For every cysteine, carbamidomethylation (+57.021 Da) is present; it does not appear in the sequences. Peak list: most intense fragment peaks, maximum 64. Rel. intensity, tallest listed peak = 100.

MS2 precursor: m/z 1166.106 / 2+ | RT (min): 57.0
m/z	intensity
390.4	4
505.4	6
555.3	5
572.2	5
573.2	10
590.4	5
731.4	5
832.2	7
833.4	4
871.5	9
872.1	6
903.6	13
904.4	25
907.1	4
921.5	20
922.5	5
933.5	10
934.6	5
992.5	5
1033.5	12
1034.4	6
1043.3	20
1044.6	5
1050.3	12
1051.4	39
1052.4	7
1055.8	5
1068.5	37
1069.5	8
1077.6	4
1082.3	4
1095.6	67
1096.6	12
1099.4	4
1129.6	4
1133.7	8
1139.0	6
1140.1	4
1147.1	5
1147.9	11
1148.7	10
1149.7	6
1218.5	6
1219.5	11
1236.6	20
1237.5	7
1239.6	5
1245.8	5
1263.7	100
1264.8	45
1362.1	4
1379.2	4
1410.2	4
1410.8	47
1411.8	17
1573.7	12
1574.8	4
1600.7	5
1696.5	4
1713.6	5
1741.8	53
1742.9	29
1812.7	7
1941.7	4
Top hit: VFTGNAPAYFPAPPAVLLDGEGK
Conf.: 99%
Could also be: none in contention
Mods: none; Bond coverage: 10 of 22; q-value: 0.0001; Precursor neutral mass: 2330.197 Da; Residues the ladder does not order: V1-F2, G4-N5, P7-A8, P11-A12, P13-V16, D19-K23
Ion assignments: 505.4 -> y5 | 572.2 -> b6-H2O | 573.2 -> b6-NH3 | 590.4 -> b6 | 731.4 -> y7 | 871.5 -> y17^2 | 904.4 -> b9-NH3 | 907.1 -> y18^2 | 921.5 -> b9 | 922.5 -> b9 13C | 992.5 -> y20^2 | 1043.3 -> y21^2 | 1050.3 -> b10-H2O | 1051.4 -> b10-NH3 | 1052.4 -> b10-NH3 13C | 1068.5 -> b10 | 1069.5 -> b10 13C | 1077.6 -> y11-H2O | 1095.6 -> y11 | 1096.6 -> y11 13C | 1218.5 -> b12-H2O | 1219.5 -> b12-NH3 | 1236.6 -> b12 | 1237.5 -> b12 13C | 1245.8 -> y13-H2O | 1263.7 -> y13 | 1264.8 -> y13 13C | 1410.8 -> y14 | 1411.8 -> y14 13C | 1573.7 -> y15 | 1574.8 -> y15 13C | 1600.7 -> b16 | 1741.8 -> y17 | 1742.9 -> y17 13C

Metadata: Organism of origin: Verticillium longisporum. Conditions of this sample: strain: Vl43; material: culture supernatant (exoproteome); medium: simulated xylem medium; time: 4 days in test medium after 4 days pre-culture. Enzymatic digestion was performed using trypsin. The instrument in this experiment was LTQ Orbitrap Velos; ions were fragmented by CID. Fragment tolerance: 0.5 m/z.